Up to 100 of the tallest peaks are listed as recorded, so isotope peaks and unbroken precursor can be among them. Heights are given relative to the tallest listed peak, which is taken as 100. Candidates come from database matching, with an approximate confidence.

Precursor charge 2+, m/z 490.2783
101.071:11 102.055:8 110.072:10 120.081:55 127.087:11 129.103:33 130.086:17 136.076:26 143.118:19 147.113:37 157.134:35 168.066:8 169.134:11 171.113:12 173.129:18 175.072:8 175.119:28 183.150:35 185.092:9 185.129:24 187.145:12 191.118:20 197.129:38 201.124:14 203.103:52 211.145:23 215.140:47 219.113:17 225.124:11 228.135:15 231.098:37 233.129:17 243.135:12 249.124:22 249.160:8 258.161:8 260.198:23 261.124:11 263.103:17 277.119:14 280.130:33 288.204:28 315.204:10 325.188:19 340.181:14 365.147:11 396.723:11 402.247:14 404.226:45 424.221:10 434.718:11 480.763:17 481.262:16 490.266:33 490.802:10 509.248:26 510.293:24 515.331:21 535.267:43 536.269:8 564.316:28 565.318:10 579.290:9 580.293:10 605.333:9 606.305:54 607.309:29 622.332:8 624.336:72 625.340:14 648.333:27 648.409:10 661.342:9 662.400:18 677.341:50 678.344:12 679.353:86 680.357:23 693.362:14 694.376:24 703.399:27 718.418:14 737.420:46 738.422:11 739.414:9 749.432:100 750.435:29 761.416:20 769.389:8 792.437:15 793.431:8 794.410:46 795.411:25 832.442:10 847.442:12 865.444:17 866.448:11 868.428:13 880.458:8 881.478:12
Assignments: 147.11 (y1) | 260.20 (y2) | 510.29 (y4) | 624.34 (y5) | 737.42 (y6) | 243.14 (b2) | 129.10 (y1-H2O) | 130.09 (y1-NH3) | 225.12 (b2-H2O) | 102.06 (a1) | 215.14 (a2) | 136.08 (Y immonium) | 625.34 (y5 M+1) | 738.42 (y6 M+1)
Best match: ELINSYLK
Match probability: 99%
Formula: C45H74N10O14
Calculated monoisotopic mass: 978.5386 Da
Backbone bonds with an ion: 5 of 7
Order not fixed by the main ion series: E1-L2, S5-Y6

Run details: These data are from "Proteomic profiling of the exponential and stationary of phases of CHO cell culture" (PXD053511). The sample material stems from Cricetulus griseus. Sample conditions: strain: CHO-K1GS (non-antibody producing); material: cell pellet; medium: CD FortiCHO with 4 mM L-glutamine; treatment: cycloheximide before harvest; dose: 100 µg/ml for 5 min; time: 96 h (exponential phase). Proteins were cut into peptides with trypsin. MS2 spectra: HCD, acquired on Orbitrap Eclipse.